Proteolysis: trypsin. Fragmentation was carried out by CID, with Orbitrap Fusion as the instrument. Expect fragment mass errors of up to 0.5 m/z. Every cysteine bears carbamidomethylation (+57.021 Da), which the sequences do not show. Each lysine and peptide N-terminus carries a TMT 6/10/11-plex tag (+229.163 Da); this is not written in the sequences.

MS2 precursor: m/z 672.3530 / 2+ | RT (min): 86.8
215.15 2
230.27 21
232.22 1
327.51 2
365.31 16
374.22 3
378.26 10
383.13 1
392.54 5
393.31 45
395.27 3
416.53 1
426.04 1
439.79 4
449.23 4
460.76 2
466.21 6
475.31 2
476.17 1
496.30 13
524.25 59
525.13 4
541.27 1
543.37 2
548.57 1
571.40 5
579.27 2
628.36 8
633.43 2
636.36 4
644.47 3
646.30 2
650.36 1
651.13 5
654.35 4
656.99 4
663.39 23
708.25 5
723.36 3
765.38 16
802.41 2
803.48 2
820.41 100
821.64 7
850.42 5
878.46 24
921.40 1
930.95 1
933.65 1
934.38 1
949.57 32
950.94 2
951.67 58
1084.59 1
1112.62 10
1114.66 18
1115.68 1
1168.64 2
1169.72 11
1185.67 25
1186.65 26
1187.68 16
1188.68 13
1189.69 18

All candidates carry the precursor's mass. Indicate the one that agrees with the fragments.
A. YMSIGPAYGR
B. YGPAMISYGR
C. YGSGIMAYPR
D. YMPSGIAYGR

The answer is D, YMPSGIAYGR.

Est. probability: 99%
Ions assigned:
y2-NH3	215.15
a1	365.31
y3-NH3	378.26
b1	393.31
y3	395.27
y4-NH3	449.23
y4	466.21
a2	496.30
b2	524.25
b2 M+1	525.13
y5	579.27
y6	636.36
precursor-H2O^2	663.39
b4	708.25
y7	723.36
b5	765.38
y8-H2O	802.41
y8	820.41
a6	850.42
b6	878.46
b7	949.57
y9	951.67
b8	1112.62
b9	1169.72